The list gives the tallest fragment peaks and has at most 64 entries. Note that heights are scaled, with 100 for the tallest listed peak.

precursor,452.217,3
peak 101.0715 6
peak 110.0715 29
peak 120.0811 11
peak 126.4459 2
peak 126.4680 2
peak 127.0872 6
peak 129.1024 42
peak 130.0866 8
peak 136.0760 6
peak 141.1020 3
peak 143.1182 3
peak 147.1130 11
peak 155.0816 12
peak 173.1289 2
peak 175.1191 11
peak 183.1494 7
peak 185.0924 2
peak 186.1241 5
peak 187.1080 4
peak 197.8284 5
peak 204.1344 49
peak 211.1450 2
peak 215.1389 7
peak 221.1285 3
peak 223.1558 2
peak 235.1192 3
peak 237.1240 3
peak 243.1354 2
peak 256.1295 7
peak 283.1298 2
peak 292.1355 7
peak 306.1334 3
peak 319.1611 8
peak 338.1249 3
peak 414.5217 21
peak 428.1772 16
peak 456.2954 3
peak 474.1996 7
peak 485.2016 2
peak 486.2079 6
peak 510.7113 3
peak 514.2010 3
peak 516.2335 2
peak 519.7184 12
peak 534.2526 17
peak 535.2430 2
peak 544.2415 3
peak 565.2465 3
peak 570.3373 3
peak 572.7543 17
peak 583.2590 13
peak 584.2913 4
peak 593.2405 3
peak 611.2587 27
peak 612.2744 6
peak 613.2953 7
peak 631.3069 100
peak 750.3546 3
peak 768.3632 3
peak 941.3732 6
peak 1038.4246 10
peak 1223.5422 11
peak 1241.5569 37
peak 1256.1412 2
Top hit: IPGTW[+31.9898]HPSQDGK
Conf.: 0.85
Modified residues: dioxidation on W5 | Calculated mass: 1353.6313 Da | Intensity explained: 77% | Cleavages seen: 9 of 11 | From protein: Glucose-methanol-choline oxidoreductase N-terminal domain-containing protein (SMACR_06953, A0A8S8ZIQ8) | Residues: 399-410 | Organism: Sordaria macrospora | Neutral mass: 1353.629 Da
Peak assignments: 631.3069 [y6], 204.1344 [y2], 129.1024 [y1-H2O], 1241.5569 [y11], 110.0715 [imm. H], 611.2587 [int. PGTW[+31.9898]H], 414.5217 [y11(3+)], 572.7543 [y10(2+)], 534.2526 [y5], 428.1772 [int. PSQD], 155.0816 [int. PG], 147.1130 [y1], 1223.5422 [y11-H2O], 319.1611 [y3], 130.0866 [y1-NH3], 183.1494 [a2], 256.1295 [int. PGT], 474.1996 [int. PGTW[+31.9898]], 613.2953 [y6-H2O], 101.0715 [imm. Q], 612.2744 [y11-H2O(2+)], 127.0872 [int. PG-CO], 186.1241 [y2-H2O], 187.1080 [y2-NH3], 235.1192 [int. HP], 768.3632 [y7], 750.3546 [y7-H2O], 514.2010 [int. GTW[+31.9898]H], 544.2415 [y9(2+)], 485.2016 [int. PSQDG], 185.0924 [int. PS], 535.2430 [y9-H2O(2+)], 211.1450 [b2]

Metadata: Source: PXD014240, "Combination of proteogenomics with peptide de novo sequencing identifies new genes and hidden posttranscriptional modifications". The sample under study is from Sordaria macrospora. The sample: strain: R19027 (wild type); genotype: wild type; genome: PRJNA391581; material: mycelium; time: 7 days; medium: BMM liquid medium; method: trypsin digestion, pH 8. Proteolysis: trypsin.